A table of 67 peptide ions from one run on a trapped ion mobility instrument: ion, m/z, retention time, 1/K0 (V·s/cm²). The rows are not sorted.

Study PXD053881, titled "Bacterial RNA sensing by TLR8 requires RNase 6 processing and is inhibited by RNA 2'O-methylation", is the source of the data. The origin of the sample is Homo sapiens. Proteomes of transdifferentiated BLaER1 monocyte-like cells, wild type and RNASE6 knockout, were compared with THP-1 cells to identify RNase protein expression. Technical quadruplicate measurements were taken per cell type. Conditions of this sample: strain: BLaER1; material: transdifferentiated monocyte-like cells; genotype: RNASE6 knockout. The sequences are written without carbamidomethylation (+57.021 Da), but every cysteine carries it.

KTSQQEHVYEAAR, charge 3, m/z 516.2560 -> 1/K0 0.847, RT 6.3 min
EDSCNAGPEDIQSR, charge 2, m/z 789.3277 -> 1/K0 0.989, RT 15.1 min
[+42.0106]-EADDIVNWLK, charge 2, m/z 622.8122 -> 1/K0 0.914, RT 82.8 min
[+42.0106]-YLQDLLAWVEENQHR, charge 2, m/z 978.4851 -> 1/K0 1.214, RT 94.1 min
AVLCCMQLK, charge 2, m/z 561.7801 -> 1/K0 0.884, RT 39.3 min
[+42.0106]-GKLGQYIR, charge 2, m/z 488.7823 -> 1/K0 0.820, RT 54.5 min
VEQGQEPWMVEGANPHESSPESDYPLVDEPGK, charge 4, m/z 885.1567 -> 1/K0 1.049, RT 65.8 min
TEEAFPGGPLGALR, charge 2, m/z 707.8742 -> 1/K0 0.974, RT 66.8 min
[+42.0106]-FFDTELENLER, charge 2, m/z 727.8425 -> 1/K0 0.966, RT 90.5 min
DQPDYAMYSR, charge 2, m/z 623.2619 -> 1/K0 0.904, RT 30.2 min
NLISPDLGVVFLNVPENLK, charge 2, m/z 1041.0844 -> 1/K0 1.241, RT 90.7 min
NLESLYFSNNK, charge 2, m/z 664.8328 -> 1/K0 0.948, RT 51.9 min
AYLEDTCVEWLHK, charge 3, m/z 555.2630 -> 1/K0 0.807, RT 59.9 min
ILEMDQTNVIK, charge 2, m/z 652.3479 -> 1/K0 0.946, RT 49.1 min
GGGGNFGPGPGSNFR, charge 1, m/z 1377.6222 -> 1/K0 1.553, RT 29.5 min
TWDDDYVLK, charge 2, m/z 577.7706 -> 1/K0 0.894, RT 51.6 min
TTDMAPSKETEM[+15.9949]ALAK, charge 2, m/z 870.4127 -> 1/K0 1.097, RT 22.6 min
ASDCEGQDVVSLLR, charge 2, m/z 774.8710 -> 1/K0 1.012, RT 61.5 min
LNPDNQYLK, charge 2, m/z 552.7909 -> 1/K0 0.870, RT 23.4 min
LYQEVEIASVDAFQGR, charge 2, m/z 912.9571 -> 1/K0 1.100, RT 71.5 min
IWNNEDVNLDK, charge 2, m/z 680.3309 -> 1/K0 0.955, RT 39.9 min
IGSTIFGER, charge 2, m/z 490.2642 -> 1/K0 0.834, RT 35.7 min
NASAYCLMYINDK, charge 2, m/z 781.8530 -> 1/K0 1.017, RT 57.2 min
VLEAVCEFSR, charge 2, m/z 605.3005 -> 1/K0 0.906, RT 47.3 min
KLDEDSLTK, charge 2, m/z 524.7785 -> 1/K0 0.852, RT 10.9 min
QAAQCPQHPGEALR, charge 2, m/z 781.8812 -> 1/K0 0.993, RT 9.3 min
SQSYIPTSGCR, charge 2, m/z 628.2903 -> 1/K0 0.917, RT 20.5 min
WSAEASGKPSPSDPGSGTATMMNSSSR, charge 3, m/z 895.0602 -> 1/K0 0.954, RT 34.9 min
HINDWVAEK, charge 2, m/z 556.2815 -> 1/K0 0.879, RT 18.5 min
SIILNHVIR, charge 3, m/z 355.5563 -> 1/K0 0.725, RT 34.9 min
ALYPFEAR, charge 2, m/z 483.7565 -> 1/K0 0.833, RT 45.9 min
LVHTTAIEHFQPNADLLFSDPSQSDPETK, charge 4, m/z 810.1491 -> 1/K0 0.910, RT 70.2 min
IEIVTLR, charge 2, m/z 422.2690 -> 1/K0 0.801, RT 45.4 min
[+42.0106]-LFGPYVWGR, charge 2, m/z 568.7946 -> 1/K0 0.874, RT 88.4 min
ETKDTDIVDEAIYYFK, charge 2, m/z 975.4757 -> 1/K0 1.142, RT 82.7 min
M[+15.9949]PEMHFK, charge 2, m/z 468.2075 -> 1/K0 0.801, RT 11.6 min
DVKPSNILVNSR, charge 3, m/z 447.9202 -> 1/K0 0.793, RT 31.3 min
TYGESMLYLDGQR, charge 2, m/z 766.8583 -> 1/K0 1.016, RT 56.1 min
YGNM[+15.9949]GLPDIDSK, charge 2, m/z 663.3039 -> 1/K0 0.951, RT 36.7 min
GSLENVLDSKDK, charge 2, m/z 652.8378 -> 1/K0 0.972, RT 28.6 min
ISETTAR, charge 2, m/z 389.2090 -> 1/K0 0.743, RT 4.5 min
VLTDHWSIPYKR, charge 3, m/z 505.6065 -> 1/K0 0.807, RT 43.9 min
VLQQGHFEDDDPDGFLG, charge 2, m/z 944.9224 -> 1/K0 1.097, RT 65.3 min
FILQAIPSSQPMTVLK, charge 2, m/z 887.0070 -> 1/K0 1.116, RT 80.1 min
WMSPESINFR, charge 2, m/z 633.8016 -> 1/K0 0.909, RT 63.9 min
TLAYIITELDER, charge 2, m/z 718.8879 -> 1/K0 1.016, RT 79.1 min
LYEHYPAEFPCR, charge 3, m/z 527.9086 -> 1/K0 0.821, RT 40.1 min
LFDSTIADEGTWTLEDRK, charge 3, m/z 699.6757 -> 1/K0 0.911, RT 69.6 min
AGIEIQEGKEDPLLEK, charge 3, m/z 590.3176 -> 1/K0 0.834, RT 48.2 min
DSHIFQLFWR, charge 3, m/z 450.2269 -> 1/K0 0.765, RT 81.1 min
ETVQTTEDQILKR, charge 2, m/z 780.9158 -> 1/K0 1.051, RT 32.1 min
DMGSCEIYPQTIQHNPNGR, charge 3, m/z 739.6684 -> 1/K0 0.878, RT 38.9 min
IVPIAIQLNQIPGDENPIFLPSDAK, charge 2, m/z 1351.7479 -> 1/K0 1.440, RT 88.6 min
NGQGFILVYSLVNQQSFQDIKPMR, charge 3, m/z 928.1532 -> 1/K0 1.086, RT 87.0 min
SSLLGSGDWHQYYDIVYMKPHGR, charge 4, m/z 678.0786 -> 1/K0 0.917, RT 73.2 min
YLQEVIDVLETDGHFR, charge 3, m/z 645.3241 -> 1/K0 0.914, RT 84.5 min
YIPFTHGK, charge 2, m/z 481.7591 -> 1/K0 0.825, RT 18.1 min
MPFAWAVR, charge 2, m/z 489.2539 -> 1/K0 0.819, RT 66.0 min
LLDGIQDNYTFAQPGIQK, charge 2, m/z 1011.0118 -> 1/K0 1.150, RT 70.9 min
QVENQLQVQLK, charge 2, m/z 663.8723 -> 1/K0 0.968, RT 37.8 min
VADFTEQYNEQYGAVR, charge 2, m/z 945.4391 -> 1/K0 1.100, RT 49.2 min
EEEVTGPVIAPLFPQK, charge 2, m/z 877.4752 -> 1/K0 1.088, RT 75.0 min
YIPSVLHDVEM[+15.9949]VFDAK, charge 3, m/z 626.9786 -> 1/K0 0.869, RT 85.1 min
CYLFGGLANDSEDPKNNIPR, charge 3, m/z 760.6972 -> 1/K0 0.901, RT 63.6 min
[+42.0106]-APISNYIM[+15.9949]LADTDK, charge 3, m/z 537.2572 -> 1/K0 0.754, RT 79.0 min
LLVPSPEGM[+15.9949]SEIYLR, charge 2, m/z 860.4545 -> 1/K0 1.056, RT 70.3 min
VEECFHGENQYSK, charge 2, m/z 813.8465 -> 1/K0 1.015, RT 13.1 min